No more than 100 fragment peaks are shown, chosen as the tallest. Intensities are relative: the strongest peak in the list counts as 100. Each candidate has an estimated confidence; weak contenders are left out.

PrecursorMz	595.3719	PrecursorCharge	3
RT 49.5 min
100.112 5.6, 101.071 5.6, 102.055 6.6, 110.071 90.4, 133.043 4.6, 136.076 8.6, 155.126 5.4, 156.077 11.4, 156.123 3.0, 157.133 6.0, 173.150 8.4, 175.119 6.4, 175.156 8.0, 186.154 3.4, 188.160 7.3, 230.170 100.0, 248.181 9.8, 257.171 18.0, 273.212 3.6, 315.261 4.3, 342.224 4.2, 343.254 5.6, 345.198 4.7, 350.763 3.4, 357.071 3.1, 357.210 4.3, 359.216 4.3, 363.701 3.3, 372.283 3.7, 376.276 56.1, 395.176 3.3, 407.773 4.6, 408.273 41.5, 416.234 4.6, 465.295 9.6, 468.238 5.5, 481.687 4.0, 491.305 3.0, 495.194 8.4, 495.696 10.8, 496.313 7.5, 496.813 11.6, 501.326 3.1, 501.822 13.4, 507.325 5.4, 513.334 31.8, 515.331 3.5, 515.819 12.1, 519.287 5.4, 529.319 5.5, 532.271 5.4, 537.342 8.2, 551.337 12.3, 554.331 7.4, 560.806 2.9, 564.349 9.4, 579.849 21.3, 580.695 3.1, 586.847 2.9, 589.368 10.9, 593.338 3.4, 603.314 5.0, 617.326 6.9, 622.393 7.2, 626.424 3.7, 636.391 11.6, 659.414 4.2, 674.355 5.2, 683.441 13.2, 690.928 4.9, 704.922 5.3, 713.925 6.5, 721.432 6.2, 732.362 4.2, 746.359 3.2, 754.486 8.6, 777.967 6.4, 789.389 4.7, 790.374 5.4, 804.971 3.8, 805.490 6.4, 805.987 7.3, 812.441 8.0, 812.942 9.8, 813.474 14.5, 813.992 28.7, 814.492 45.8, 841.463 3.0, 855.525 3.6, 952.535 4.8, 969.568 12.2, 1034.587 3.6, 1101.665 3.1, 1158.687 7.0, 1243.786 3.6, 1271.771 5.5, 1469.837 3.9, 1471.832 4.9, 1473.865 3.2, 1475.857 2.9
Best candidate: (tmt)-LK(tmt)DNTAGLHK(tmt) (prob. 99%)
Calculated monoisotopic mass: 1783.0925 Da; Error: +0.8 ppm; Bond coverage: 9 of 9; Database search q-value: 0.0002; Protein's organism: Canis lupus; Neutral mass: 1783.094 Da; Order taken from the database: none
Explained peaks: y1+ (376.276), y2+ (513.334), y2++ (257.171), y3+ (626.424), y4+ (683.441), y4++ (342.224), y6+ (855.525), y7+ (969.568), y9++ (721.432), b1+ (343.254), b2++ (350.763), b3++ (408.273), b4++ (465.295), b5++ (515.819), b6+ (1101.665), b6++ (551.337), b7+ (1158.687), b7++ (579.849), b8+ (1271.771), b8++ (636.391), b9++ (704.922), y2-NH3+ (496.313), y7-NH3+ (952.535), a1+ (315.261), parent-H2O+++ (589.368), H immonium (110.071), cleaved tag (230.170)

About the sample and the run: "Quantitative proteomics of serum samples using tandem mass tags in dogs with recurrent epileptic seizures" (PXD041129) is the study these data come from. The material is from Canis lupus. Conditions of this sample: material: serum. The proteins underwent trypsin digestion. The measurements were made on Q Exactive.